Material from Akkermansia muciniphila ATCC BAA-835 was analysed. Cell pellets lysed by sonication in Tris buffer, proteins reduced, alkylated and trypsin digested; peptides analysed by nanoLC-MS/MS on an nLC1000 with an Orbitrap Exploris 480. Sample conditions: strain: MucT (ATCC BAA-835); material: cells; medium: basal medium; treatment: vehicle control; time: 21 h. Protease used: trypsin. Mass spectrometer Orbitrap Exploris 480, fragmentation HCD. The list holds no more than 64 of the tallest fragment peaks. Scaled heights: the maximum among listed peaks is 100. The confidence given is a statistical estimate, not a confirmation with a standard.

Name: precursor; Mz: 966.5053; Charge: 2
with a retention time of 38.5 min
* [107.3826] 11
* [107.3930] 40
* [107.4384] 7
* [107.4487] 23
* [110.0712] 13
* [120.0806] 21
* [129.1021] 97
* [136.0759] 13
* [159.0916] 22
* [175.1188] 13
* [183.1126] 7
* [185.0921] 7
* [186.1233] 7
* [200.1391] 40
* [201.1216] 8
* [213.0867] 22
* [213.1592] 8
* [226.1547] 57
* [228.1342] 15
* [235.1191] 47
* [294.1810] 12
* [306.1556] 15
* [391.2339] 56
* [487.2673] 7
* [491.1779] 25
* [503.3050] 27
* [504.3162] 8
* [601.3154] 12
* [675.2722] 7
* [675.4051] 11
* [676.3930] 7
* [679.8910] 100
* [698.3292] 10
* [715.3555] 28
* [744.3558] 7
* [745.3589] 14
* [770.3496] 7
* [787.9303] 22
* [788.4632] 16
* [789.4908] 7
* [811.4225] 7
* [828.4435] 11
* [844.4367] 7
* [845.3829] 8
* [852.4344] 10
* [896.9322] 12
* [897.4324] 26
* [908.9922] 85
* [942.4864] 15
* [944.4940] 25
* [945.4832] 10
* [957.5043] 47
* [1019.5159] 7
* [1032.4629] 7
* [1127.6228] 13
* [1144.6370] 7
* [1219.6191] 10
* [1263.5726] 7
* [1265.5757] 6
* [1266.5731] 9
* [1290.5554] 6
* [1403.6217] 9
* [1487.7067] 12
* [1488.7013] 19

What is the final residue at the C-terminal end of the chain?
Arginine, symbol R.

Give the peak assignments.
175.1188: y1
503.3050: y4
1144.6370: y11
679.8910: y13++
787.9303: y15++
852.4344: y16++
908.9922: y17++
675.2722: b6
845.3829: b8
601.3154: y5-NH3
745.3589: y7-NH3
844.4367: y8-NH3
1127.6228: y11-NH3
770.3496: b7-H2O
201.1216: a2
957.5043: p-H2O++

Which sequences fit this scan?
DIETDTLGILVSGDRTAR
Match confidence: 99%